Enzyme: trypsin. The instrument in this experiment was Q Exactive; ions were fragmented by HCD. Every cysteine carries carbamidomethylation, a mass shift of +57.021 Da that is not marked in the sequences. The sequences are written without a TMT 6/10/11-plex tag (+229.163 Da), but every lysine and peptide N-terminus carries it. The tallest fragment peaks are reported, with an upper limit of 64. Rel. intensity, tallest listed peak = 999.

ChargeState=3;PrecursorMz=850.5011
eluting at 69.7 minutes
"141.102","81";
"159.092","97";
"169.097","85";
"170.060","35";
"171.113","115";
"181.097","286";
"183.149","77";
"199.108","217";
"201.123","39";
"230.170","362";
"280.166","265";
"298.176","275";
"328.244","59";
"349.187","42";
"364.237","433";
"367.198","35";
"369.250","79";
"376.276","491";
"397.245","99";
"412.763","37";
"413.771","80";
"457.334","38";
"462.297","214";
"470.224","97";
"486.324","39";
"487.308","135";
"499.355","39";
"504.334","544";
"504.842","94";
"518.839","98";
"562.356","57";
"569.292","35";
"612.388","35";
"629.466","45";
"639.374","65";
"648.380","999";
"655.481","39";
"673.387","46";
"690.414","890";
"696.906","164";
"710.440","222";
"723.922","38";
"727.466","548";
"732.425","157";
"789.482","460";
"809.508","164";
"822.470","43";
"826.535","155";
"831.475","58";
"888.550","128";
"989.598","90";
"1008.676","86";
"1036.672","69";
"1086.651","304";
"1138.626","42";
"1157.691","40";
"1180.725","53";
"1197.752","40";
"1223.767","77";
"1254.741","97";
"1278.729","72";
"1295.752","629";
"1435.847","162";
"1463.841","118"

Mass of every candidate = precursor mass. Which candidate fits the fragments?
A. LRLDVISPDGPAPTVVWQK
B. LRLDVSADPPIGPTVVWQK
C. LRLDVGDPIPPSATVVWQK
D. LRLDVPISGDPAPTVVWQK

Candidate D. Matching b and y ions: 21 for A, 15 for B, 12 for C and 25 for D.

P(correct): 99%
Ions assigned: 376.276 (y_1), 504.334 (y_2), 690.414 (y_3), 789.482 (y_4), 888.550 (y_5), 989.598 (y_6), 1086.651 (y_7), 1157.691 (y_8), 1254.741 (y_9), 499.355 (b_2), 727.466 (b_4), 364.237 (b_4++), 826.535 (b_5), 413.771 (b_5++), 462.297 (b_6++), 1036.672 (b_7), 518.839 (b_7++), 562.356 (b_8++), 1180.725 (b_9), 1295.752 (b_10), 648.380 (b_10++), 696.906 (b_11++), 1463.841 (b_12), 732.425 (b_12++), 831.475 (b_14++), 486.324 (y_2-H2O), 487.308 (y_2-NH3), 673.387 (y_3-NH3), 710.440 (b_4-NH3), 809.508 (b_5-NH3), 1278.729 (b_10-NH3), 639.374 (b_10-H2O++), 822.470 (b_14-H2O++), 1008.676 (a_7), 1435.847 (a_12), 141.102 (int PA-CO), 169.097 (int PA), 171.113 (int PT-CO), 181.097 (int PT-H2O), 199.108 (int PT), 201.123 (int IS), 280.166 (int PIS-H2O), 298.176 (int PIS), 367.198 (int PAPT), 397.245 (int VPIS), 470.224 (int PISGD), 159.092 (immonium W), 230.170 (tag ion)